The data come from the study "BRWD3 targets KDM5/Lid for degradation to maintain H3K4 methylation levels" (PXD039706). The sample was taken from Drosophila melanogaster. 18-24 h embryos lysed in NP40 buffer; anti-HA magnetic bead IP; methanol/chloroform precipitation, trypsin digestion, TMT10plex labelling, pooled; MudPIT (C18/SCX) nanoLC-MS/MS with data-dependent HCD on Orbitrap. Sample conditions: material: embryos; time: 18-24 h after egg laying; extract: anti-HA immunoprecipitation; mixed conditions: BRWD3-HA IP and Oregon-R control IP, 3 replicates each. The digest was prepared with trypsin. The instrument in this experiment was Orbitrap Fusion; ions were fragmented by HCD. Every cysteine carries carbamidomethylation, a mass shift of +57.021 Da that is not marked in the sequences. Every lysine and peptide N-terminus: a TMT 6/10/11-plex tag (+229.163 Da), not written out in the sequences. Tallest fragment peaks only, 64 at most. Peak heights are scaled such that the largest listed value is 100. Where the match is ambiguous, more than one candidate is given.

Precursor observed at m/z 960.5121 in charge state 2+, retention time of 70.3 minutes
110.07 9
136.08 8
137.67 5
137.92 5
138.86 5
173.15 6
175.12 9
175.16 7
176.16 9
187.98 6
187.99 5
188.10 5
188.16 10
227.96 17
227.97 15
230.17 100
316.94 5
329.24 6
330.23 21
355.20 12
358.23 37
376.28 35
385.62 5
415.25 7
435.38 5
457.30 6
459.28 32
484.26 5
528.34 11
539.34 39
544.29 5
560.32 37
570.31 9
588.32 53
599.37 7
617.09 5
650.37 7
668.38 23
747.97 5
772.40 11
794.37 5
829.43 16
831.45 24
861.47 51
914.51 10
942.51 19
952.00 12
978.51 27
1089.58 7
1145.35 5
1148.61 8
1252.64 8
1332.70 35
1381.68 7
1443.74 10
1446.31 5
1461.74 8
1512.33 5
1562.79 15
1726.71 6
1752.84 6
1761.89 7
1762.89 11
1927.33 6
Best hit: QTEPSGIFYEYK, firm
PTMs: only the fixed ones; Molecular formula: C84[13C]8H136N16[15N]2O26; Theoretical neutral mass: 1919.0082 Da; Share of listed intensity explained: 69%; Cleavages seen: 10 of 11; From protein: Proteasome subunit alpha type-7-1 (Prosalpha4, P22769); Residues: 148-159; Taxon: Drosophila melanogaster; Observed mass: 1919.010 Da
Matched peaks:
110.07 9 unassigned
136.08 8 Imm-Y
137.67 5 unassigned
137.92 5 unassigned
138.86 5 unassigned
173.15 6 unassigned
175.12 9 unassigned
175.16 7 unassigned
176.16 9 unassigned
187.98 6 unassigned
187.99 5 unassigned
188.10 5 unassigned
188.16 10 unassigned
227.96 17 unassigned
227.97 15 unassigned
230.17 100 whole tag
316.94 5 unassigned
329.24 6 unassigned
330.23 21 a1
355.20 12 int(PSGI)
358.23 37 b1
376.28 35 y1
385.62 5 unassigned
415.25 7 unassigned
435.38 5 unassigned
457.30 6 unassigned
459.28 32 b2
484.26 5 unassigned
528.34 11 unassigned
539.34 39 y2
544.29 5 unassigned
560.32 37 a3
570.31 9 b3-H2O
588.32 53 b3
599.37 7 unassigned
617.09 5 unassigned
650.37 7 y3-H2O
668.38 23 y3
747.97 5 unassigned
772.40 11 b5
794.37 5 unassigned
829.43 16 b6
831.45 24 y4
861.47 51 unassigned
914.51 10 a7
942.51 19 b7
952.00 12 p-NH3++
978.51 27 y5
1089.58 7 b8
1145.35 5 unassigned
1148.61 8 y7
1252.64 8 b9
1332.70 35 y9
1381.68 7 b10
1443.74 10 y10-H2O
1446.31 5 unassigned
1461.74 8 y10
1512.33 5 unassigned
1562.79 15 y11
1726.71 6 unassigned
1752.84 6 unassigned
1761.89 7 unassigned
1762.89 11 unassigned
1927.33 6 unassigned